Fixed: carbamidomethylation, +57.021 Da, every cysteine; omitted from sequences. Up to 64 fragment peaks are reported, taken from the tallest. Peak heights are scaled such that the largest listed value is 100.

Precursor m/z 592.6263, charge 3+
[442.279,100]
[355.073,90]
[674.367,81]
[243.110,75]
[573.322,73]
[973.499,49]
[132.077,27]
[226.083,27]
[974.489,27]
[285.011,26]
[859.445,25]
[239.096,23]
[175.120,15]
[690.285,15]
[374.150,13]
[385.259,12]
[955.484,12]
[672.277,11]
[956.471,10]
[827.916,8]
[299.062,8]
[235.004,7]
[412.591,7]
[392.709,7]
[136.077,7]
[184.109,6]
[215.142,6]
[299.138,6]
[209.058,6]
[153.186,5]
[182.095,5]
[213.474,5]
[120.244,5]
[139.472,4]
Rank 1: NQMSQTLNGQTMGPLR
Chance of being right: 99%
Theoretical neutral mass: 1774.8454 Da; Precursor mass error: +6.5 ppm; Explained intensity: 66%; Precursor neutral mass: 1774.857 Da; Order not shown by the fragments: N1-Q2, S4-T6, G9-Q10, P14-L15
Annotated peaks:
[442.279,100] (y4)
[355.073,90] (?)
[674.367,81] (y6)
[243.110,75] (b2)
[573.322,73] (y5)
[973.499,49] (y9)
[132.077,27] (?)
[226.083,27] (b2-NH3)
[974.489,27] (?)
[285.011,26] (?)
[859.445,25] (y8)
[239.096,23] (?)
[175.120,15] (y1)
[690.285,15] (b6)
[374.150,13] (b3)
[385.259,12] (y3)
[955.484,12] (y9-H2O)
[672.277,11] (b6-H2O)
[956.471,10] (y9-NH3)
[827.916,8] (?)
[299.062,8] (?)
[235.004,7] (?)
[412.591,7] (?)
[392.709,7] (y7-H2O++)
[136.077,7] (?)
[184.109,6] (?)
[215.142,6] (int TL)
[299.138,6] (?)
[209.058,6] (?)
[153.186,5] (?)
[182.095,5] (?)
[213.474,5] (?)
[120.244,5] (?)
[139.472,4] (?)

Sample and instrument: The biological source of the sample is Homo sapiens. Fragmentation method: HCD.